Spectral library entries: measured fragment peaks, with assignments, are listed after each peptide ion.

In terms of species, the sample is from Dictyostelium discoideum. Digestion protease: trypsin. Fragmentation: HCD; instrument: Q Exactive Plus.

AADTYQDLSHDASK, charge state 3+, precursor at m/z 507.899
127.087:2; 129.102:26 [y1-H2O]; 130.086:11 [y1-NH3]; 136.076:51 [imm(Y)]; 142.086:2; 143.071:2; 143.082:44 [b2]; 144.065:3; 147.113:15 [y1]; 158.093:2
159.078:3 [internal AS]; 160.043:3; 173.129:2 [internal LS-CO]; 175.119:13; 176.106:2; 178.054:19; 181.097:3; 185.165:14; 187.071:4 [internal AD]; 187.108:28
189.086:8 [internal DT-CO]; 197.130:2; 198.072:2; 201.123:3 [internal LS]; 202.105:2; 210.025:9; 213.160:4; 215.102:9; 215.140:3; 216.133:2 [y2-H2O]
217.082:9 [internal DT]; 221.960:2; 225.099:4 [internal SH]; 231.113:2; 234.146:7 [y2]; 237.124:9 [internal TY-CO]; 243.827:2; 244.094:3 [internal QD]; 249.124:4; 251.102:14
253.094:3 [internal HD]; 258.109:10 [b3]; 260.197:4; 265.119:2 [internal TY]; 278.052:2; 288.121:2 [internal ADT]; 292.130:4 [internal YQ]; 305.184:3 [y3]; 324.130:2 [internal HDA]; 334.140:3
340.124:3 [internal SHD]; 341.218:2; 344.199:2; 362.134:4; 370.688:5 [y7-NH3++]; 375.236:3; 393.712:9; 402.716:11; 402.979:2; 407.159:2 [internal YQD]
420.208:4 [y4]; 421.825:2; 430.842:4; 448.478:3; 461.596:2; 478.220:3; 490.305:5; 492.230:9 [y9-NH3++]; 500.741:4 [y9++]; 501.899:16 [prec-H2O+++]
502.227:14 [prec-NH3+++]; 541.614:2; 547.322:10; 557.271:4 [y5]; 558.264:3; 568.766:2; 582.270:19 [y10++]; 632.794:23 [y11++]; 644.309:10 [y6]; 648.329:2
676.371:9; 679.276:3 [b13-H2O++]; 681.307:12 [y12-H2O++]; 686.323:2; 690.308:100 [y12++]; 690.427:3; 725.830:17 [y13++]; 735.368:12; 737.352:3; 757.395:4 [y7]
758.383:2; 787.395:3; 801.340:16; 802.360:3; 804.420:21; 872.409:17 [y8]; 873.429:3; 983.452:8 [y9-NH3]; 1000.480:8 [y9]; 1163.518:2 [y10]
Certainty: 99%

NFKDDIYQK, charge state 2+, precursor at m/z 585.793
129.065:6; 129.103:100 [y1-H2O]; 130.064:19; 130.086:22 [y1-NH3]; 136.076:79 [imm(Y)]; 142.642:4; 147.113:36 [y1]; 175.086:6; 175.118:9; 178.052:6
181.096:6; 200.054:4; 201.123:7; 217.097:9; 234.124:46 [a2]; 239.149:5; 240.134:7; 244.128:7 [internal KD]; 257.160:9 [y2-H2O]; 258.144:25 [y2-NH3]
262.118:7 [b2]; 275.171:5 [y2]; 276.171:7 [internal FK]; 292.128:14 [internal YQ]; 344.145:9 [internal DDI]; 401.184:7; 420.237:5; 438.234:8 [y3]; 455.234:10 [y7++]; 528.771:9 [y8++]
533.767:10; 551.317:8 [y4]; 577.280:36 [prec-NH3++]; 580.304:6; 603.237:7 [b5-NH3]; 620.270:7 [b5]; 657.330:5; 666.346:5 [y5]; 733.353:8 [b6]; 781.374:30 [y6]
909.457:32
Certainty: 99%